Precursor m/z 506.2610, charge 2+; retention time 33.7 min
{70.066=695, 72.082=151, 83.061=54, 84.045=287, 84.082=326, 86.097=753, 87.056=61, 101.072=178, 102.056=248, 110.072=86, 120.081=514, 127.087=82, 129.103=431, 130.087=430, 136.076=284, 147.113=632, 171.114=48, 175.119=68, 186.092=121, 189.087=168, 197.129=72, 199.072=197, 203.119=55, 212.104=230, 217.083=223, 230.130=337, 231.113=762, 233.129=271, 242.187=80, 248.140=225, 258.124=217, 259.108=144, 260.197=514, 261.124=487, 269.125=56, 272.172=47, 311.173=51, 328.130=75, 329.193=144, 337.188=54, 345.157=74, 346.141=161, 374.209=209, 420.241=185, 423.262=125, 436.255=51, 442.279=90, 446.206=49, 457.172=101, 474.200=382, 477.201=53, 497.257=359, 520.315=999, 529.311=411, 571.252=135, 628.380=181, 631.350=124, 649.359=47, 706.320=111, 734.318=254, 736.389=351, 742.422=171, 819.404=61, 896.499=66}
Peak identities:
  147.113 y1
  260.197 y2
  423.262 y3
  520.315 y4
  649.359 y5
  736.389 y6
  129.103 y1-H2O
  130.087 y1-NH3
  242.187 y2-H2O
  631.350 y5-H2O
  258.124 b2-H2O
  259.108 b2-NH3
  345.157 b3-H2O
  346.141 b3-NH3
  474.200 b4-H2O
  571.252 b5-H2O
  734.318 b6-H2O
  101.072 a1
  248.140 a2
  497.257 prec-H2O++
  189.087 internal SE-CO
  199.072 internal SE-H2O
  217.083 internal SE
  233.129 internal PY-CO
  261.124 internal PY
  374.209 internal PYL
  477.201 internal SEPY
  70.066 imm P
  84.045 imm E-H2O
  84.082 imm K-NH3
  86.097 imm L/I
  102.056 imm E
  120.081 imm F
  136.076 imm Y
Proposed peptide: QFSEPYLK, very strong, 99%
Formula: C48H70N10O14; Cleavages seen: 6 of 7; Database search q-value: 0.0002; Organism: Gibberella zeae; Neutral mass: 1010.507 Da

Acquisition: The sample was obtained from Fusarium graminearum. Recorded for this sample: extract: stress granule-enriched fraction. Proteolytic enzyme: trypsin. Instrument of acquisition: Q Exactive.